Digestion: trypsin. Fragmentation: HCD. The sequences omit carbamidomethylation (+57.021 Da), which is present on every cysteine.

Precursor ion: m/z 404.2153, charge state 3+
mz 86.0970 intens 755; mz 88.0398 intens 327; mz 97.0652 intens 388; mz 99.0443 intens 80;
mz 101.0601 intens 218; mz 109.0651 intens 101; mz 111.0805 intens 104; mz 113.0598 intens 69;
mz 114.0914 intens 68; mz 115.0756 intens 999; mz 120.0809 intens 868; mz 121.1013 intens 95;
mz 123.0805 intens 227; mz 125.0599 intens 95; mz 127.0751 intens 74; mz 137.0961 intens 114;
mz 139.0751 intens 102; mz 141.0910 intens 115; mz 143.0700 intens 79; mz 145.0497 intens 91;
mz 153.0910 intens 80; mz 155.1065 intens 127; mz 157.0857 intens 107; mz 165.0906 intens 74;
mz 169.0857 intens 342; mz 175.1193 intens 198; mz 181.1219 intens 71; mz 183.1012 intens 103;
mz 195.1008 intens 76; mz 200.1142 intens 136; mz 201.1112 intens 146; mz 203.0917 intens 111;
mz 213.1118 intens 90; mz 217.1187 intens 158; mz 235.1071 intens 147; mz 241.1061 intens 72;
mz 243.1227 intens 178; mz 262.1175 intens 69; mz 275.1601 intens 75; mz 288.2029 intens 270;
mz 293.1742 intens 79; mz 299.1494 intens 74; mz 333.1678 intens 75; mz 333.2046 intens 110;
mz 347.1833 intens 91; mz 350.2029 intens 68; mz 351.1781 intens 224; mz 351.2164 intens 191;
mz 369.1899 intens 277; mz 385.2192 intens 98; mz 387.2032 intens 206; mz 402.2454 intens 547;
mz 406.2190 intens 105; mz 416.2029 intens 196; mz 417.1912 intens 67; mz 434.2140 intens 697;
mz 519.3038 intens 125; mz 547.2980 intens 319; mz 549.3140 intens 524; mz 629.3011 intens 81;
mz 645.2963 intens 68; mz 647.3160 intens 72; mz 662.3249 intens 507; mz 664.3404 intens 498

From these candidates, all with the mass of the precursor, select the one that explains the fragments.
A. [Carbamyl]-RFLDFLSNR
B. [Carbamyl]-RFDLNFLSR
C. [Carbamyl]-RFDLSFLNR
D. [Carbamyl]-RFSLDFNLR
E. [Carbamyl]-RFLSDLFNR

Option D: [Carbamyl]-RFSLDFNLR. b and y ions that find a matching peak: 3 for A, 3 for B, 7 for C, 11 for D and 8 for E.

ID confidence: very high, 99%
Identified fragments: 175.1193 [y1 +R] | 288.2029 [y2 +L] | 402.2454 [y3 +N] | 549.3140 [y4 +F] | 275.1601 [y4++] | 664.3404 [y5 +D] | 200.1142 [b1 +[Carbamyl]-R] | 347.1833 [b2 +F] | 434.2140 [b3 +S] | 547.2980 [b4 +L] | 662.3249 [b5 +D] | 385.2192 [y3-NH3] | 647.3160 [y5-NH3] | 165.0906 [b2-H2O++] | 416.2029 [b3-H2O] | 417.1912 [b3-NH3] | 645.2963 [b5-NH3] | 406.2190 [a3] | 519.3038 [a4] | 235.1071 [FS internal] | 262.1175 [FN internal] | 86.0970 [Imm-L/I] | 88.0398 [Imm-D] | 120.0809 [Imm-F]